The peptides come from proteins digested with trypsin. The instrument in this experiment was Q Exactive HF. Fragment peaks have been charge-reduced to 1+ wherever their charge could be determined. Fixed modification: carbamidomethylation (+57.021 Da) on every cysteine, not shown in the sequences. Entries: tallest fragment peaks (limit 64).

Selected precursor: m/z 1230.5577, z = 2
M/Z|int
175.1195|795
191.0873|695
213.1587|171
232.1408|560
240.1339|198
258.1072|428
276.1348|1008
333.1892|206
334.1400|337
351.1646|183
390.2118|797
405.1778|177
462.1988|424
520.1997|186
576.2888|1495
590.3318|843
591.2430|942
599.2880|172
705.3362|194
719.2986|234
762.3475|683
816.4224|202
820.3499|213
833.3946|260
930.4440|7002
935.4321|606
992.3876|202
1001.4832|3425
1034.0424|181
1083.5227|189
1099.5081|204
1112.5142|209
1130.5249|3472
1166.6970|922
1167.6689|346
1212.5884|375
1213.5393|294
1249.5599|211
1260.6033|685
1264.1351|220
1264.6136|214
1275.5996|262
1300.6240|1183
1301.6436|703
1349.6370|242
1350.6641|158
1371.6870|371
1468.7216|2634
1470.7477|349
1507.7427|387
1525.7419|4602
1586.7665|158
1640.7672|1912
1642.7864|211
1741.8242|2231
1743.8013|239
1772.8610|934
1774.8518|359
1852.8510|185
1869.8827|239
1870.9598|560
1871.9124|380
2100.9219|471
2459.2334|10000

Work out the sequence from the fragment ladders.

The precursor has m/z 1230.5577 and charge 2+, which gives a neutral mass of 2459.101 Da.

In the y series, reading runs from the C-terminus and begins at water plus a proton (19.018):
y1 175.1195: +156.1017 = R
y2 232.1408: +57.0213 = G
y3 333.1892: +101.0484 = T
y4 390.2118: +57.0226 = G
y5 576.2888: +186.0770 = W
y6 705.3362: +129.0474 = E
y7 762.3475: +57.0113 = G
y8 833.3946: +71.0471 = A
y9 930.4440: +97.0494 = P
y10 1001.4832: +71.0392 = A
y11 1130.5249: +129.0417 = E
y13 1300.6240: +170.0991 = tentatively A + V, or G + L/I, order unknown
y15 1468.7216: +168.0976 = tentatively A + P, order unknown
y16 1525.7419: +57.0203 = G
y17 1640.7672: +115.0253 = D
y18 1741.8242: +101.0570 = T
y19 1869.8827: +128.0585 = Q
Mass difference, last y ion to MH+: 590.23 = an open gap

For the b series, read from the N-terminus and start from a proton (1.007):
b 334.1400: +333.1327 = tentatively F + W, or M(+15.99) + W, order unknown
b 462.1988: +128.0588 = Q
b 591.2430: +129.0442 = E
b 719.2986: +128.0556 = Q
b 820.3499: +101.0513 = T
b 992.3876: +172.0377 = tentatively D + G, order unknown

These singly charged ions give only part of the sequence: [333.1327]QEQTDG[168.0976][170.0991]EAPAGEWGTGR.

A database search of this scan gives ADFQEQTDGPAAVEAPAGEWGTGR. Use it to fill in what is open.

ADF weighs 333.132, for the gap of 333.1327.
PA weighs 168.090, for the gap of 168.0976.
AV weighs 170.106, for the gap of 170.0991.
The whole peptide comes to 2459.099 Da, against 2459.101 measured.

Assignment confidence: high
Labelled peaks:
| m/z | ion |
|---|---|
| 175.12 | y(1) |
| 232.14 | y(2) |
| 240.13 | internal PAA |
| 258.11 | internal QE |
| 276.13 | internal FQ |
| 333.19 | y(3) |
| 334.14 | b(3) |
| 390.21 | y(4) |
| 405.18 | internal FQE |
| 462.20 | b(4) |
| 576.29 | y(5) |
| 591.24 | b(5) |
| 705.34 | y(6) |
| 719.30 | b(6) |
| 762.35 | y(7) |
| 820.35 | b(7) |
| 833.39 | y(8) |
| 930.44 | y(9) |
| 935.43 | y(19) 2+ |
| 992.39 | b(9) |
| 1001.48 | y(10) |
| 1112.51 | y(11)-H2O |
| 1130.52 | y(11) |
| 1300.62 | y(13) |
| 1468.72 | y(15) |
| 1507.74 | y(16)-H2O |
| 1525.74 | y(16) |
| 1640.77 | y(17) |
| 1741.82 | y(18) |
| 1852.85 | y(19)-NH3 |
| 1869.88 | y(19) |